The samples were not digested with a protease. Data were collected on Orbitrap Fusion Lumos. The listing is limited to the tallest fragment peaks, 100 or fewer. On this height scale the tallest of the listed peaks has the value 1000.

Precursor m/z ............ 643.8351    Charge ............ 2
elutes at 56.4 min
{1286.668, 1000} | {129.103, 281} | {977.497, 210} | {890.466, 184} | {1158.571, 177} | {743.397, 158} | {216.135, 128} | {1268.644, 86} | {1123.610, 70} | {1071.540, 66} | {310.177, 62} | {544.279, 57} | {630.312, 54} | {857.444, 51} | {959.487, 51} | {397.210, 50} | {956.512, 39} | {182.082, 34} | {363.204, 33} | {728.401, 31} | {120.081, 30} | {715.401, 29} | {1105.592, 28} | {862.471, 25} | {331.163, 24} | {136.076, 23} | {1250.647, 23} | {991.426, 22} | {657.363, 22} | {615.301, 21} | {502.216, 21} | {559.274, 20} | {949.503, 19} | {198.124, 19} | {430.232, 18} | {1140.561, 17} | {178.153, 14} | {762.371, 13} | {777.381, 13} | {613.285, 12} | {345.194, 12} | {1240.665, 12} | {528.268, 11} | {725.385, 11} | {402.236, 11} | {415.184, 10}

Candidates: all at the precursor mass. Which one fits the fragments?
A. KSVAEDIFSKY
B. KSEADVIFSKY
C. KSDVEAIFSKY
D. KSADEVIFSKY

Candidate C: KSDVEAIFSKY. How many b and y ions match? 13 for A, 13 for B, 19 for C and 13 for D.

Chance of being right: 99%
What each peak is: 120.081 F immonium, 136.076 Y immonium, 182.082 y1, 198.124 b2-H2O, 216.135 b2, 310.177 y2, 331.163 b3, 345.194 int(FSK-H2O), 363.204 int(FSK), 397.210 y3, 402.236 a4, 415.184 int(DVEA), 430.232 b4, 544.279 y4, 559.274 b5, 613.285 b6-NH3, 630.312 b6, 657.363 y5, 715.401 a7, 725.385 b7-H2O, 728.401 y6, 743.397 b7, 857.444 y7, 862.471 a8, 890.466 b8, 949.503 a9, 956.512 y8, 959.487 b9-H2O, 977.497 b9, 1071.540 y9, 1105.592 b10, 1140.561 y10-H2O, 1158.571 y10, 1286.668 precursor